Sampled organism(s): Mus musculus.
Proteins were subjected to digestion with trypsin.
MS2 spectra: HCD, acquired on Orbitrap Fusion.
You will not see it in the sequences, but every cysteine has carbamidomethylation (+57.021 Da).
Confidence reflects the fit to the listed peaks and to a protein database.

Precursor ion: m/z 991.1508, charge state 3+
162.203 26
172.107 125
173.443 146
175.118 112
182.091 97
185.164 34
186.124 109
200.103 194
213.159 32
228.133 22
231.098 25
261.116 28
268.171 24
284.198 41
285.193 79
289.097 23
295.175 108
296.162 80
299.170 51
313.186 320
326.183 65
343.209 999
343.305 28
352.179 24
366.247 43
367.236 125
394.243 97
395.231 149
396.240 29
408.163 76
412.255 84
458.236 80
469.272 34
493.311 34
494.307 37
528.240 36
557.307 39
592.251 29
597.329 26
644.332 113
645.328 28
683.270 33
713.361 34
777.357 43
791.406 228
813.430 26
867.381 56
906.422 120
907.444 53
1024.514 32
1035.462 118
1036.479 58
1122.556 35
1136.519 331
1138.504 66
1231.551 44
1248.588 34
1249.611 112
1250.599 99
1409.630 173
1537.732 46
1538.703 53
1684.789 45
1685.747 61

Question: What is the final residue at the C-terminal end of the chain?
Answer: Arginine, symbol R.

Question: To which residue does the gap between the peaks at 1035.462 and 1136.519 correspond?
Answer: The spacing of 101.057 matches threonine (T), whose residue mass is 101.048.

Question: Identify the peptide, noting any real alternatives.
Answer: QALVVGKPSPYM(+15.99)FQCITEDFSVDPAR - 99%

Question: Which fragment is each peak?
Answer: 172.11 (y3(2+)); 175.12 (y1); 182.09 (b2-H2O); 185.16 (internal LV-CO); 186.12 (internal GK); 200.10 (b2); 213.16 (internal LV); 231.10 (internal TE); 284.20 (internal ALV); 285.19 (a3); 289.10 (internal QC); 295.18 (b3-H2O); 296.16 (b3-NH3); 313.19 (b3); 326.18 (y3-NH3); 343.21 (y3); 394.24 (b4-H2O); 395.23 (b4-NH3); 412.26 (b4); 458.24 (y4); 493.31 (b5-H2O); 557.31 (y5); 644.33 (y6); 791.41 (y7); 906.42 (y8); 1024.51 (b18-H2O(2+)); 1035.46 (y9); 1136.52 (y10); 1138.50 (y19(2+)); 1248.59 (b22-H2O(2+)); 1249.61 (y11); 1409.63 (y12); 1684.79 (y14)

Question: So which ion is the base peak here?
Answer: Assignment for m/z 343.209: y3, i.e. the last 3 residues (PAR), charge 1+.

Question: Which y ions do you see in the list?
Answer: y1, y3, y4, y5, y6, y7, y8, y9, y10, y11, y12, y14 and y19.